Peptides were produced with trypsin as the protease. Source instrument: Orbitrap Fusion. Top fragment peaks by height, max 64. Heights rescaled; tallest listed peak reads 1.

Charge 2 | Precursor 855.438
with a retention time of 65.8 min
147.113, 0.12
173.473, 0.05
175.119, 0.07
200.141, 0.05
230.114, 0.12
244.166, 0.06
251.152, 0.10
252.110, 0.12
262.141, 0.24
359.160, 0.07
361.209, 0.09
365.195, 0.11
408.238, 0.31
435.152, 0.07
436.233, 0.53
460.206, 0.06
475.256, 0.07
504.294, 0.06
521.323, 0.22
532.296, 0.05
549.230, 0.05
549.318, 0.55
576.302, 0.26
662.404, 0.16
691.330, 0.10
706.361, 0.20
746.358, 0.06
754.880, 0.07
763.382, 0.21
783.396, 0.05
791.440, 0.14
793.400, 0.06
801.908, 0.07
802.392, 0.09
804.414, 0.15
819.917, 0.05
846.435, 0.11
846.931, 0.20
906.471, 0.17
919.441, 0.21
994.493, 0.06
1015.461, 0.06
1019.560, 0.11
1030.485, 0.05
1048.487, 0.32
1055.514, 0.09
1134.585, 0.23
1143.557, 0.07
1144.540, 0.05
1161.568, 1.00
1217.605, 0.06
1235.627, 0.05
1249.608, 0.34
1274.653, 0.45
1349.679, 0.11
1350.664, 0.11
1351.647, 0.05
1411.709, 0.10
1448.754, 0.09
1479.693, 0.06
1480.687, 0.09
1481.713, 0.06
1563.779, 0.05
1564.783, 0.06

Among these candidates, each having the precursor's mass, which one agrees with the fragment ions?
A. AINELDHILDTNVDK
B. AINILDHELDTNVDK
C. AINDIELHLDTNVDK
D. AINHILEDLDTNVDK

AINHILEDLDTNVDK (D). b and y ions with a match: 18 for A, 18 for B, 18 for C and 26 for D.

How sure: 99%
Fragment ions:
- 147.113: y1 +K
- 262.141: y2 +D
- 361.209: y3 +V
- 475.256: y4 +N
- 576.302: y5 +T
- 691.330: y6 +D
- 804.414: y7 +L
- 919.441: y8 +D
- 1048.487: y9 +E
- 1161.568: y10 +L
- 1274.653: y11 +I
- 1411.709: y12 +H
- 706.361: y12^2
- 763.382: y13^2 +N
- 819.917: y14^2 +I
- 436.233: b4
- 549.318: b5 +I
- 662.404: b6 +L
- 791.440: b7 +E
- 906.471: b8 +D
- 1019.560: b9 +L
- 1134.585: b10 +D
- 1235.627: b11 +T
- 1349.679: b12 +N
- 1448.754: b13 +V
- 1563.779: b14 +D
- 1030.485: y9-H2O
- 1143.557: y10-H2O
- 1144.540: y10-NH3
- 532.296: b5-NH3
- 408.238: a4
- 521.323: a5
- 846.435: p-H2O^2
- 846.931: p-NH3^2
- 251.152: internal HI
- 252.110: internal NH
- 365.195: internal INH
- 1564.783: b14 13C